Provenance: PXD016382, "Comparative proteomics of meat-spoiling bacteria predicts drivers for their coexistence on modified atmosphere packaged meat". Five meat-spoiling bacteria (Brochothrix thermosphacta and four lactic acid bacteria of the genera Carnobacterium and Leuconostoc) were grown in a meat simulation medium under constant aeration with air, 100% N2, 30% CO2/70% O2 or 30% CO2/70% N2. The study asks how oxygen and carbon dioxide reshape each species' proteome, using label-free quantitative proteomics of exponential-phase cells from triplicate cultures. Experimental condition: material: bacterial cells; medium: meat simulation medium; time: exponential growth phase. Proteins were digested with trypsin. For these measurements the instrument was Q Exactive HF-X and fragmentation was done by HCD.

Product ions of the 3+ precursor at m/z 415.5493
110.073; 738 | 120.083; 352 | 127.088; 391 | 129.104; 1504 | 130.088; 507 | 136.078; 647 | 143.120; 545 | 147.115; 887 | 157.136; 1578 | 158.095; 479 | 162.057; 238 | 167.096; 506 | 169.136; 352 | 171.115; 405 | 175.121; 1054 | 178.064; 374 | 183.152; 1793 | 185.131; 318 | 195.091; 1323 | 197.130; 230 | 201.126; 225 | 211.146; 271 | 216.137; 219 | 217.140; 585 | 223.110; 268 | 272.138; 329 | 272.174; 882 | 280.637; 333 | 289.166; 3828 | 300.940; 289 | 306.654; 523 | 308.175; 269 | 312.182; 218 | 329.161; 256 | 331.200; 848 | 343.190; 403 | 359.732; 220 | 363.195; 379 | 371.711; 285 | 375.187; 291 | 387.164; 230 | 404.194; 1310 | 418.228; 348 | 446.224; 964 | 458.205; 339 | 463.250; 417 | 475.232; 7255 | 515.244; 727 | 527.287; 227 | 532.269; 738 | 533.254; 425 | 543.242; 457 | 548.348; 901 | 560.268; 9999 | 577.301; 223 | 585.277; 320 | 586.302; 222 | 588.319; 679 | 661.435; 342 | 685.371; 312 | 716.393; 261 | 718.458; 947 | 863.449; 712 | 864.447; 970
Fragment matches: y(1) +R at 175.12, y(3) +GG at 289.17, y(4) +N[+0.9840] at 404.19, y(5) +A at 475.23, y(6) +I at 588.32, y(7) +P at 685.37, y(7)++ at 343.19, b(3) +RMS at 375.19, b(4) +A at 446.22, b(5) +N at 560.27, b(5)++ at 280.64, b(6)++ +P at 329.16, y(1)-NH3 at 158.10, y(3)-NH3 at 272.14, y(4)-NH3 at 387.16, y(5)-NH3 at 458.21, b(5)-NH3 at 543.24, a(4) at 418.23, internal-IA-CO at 157.14, internal-PI-CO at 183.15, internal-IA at 185.13, internal-PI at 211.15
Best match: RMSANPIAN[+0.9840]GGR (99%)
Precursor error: +13.6 ppm; Explained intensity: 60%; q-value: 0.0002; Observed mass: 1243.626 Da; Order taken from the database: R1-S3